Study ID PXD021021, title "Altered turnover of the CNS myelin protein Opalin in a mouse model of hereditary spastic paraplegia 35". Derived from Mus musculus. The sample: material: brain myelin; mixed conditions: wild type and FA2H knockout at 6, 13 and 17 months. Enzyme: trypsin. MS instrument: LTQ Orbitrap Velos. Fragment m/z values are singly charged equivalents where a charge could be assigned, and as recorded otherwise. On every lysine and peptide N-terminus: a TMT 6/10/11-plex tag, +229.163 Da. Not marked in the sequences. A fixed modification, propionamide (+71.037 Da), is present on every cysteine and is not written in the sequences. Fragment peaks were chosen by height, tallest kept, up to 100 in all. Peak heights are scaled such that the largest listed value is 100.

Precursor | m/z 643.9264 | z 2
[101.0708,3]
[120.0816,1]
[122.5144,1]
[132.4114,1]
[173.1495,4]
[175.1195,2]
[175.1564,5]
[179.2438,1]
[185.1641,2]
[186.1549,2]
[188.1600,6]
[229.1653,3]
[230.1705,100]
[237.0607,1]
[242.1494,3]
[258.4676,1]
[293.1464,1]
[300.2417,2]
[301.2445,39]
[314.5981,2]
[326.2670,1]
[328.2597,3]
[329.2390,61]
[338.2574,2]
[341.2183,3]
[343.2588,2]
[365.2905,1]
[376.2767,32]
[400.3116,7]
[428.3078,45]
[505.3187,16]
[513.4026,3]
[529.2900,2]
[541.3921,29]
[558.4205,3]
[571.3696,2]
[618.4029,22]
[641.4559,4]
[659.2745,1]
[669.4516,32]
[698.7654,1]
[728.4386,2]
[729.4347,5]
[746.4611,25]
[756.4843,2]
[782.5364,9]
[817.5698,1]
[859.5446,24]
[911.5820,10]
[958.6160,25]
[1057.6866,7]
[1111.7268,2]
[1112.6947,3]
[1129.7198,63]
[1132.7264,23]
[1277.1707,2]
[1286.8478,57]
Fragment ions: 230.1705 -> tag ion, 329.2390 -> b1, 1286.8478 -> precursor, 428.3078 -> b2, 301.2445 -> a1, 376.2767 -> y1, 669.4516 -> b4, 541.3921 -> b3, 958.6160 -> y6, 746.4611 -> y4, 859.5446 -> y5, 618.4029 -> y3, 505.3187 -> y2, 911.5820 -> b6, 782.5364 -> b5, 400.3116 -> a2, 729.4347 -> y4-NH3, 641.4559 -> a4, 242.1494 -> LQ internal, 513.4026 -> a3, 101.0708 -> immonium Q, 341.2183 -> VLQ internal
First choice: VVLQLEK
ID confidence: firm, 99%
Other contenders: none found
Modified residues: only the fixed ones | Formula: C54[13C]8H109N11[15N]2O15 | Theoretical neutral mass: 1285.8375 Da | Precursor error: +0.6 ppm | Explained intensity: 78% | Backbone bonds with an ion: 6 of 6 | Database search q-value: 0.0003 | Precursor neutral mass: 1285.838 Da | Residues whose order the peaks leave open: none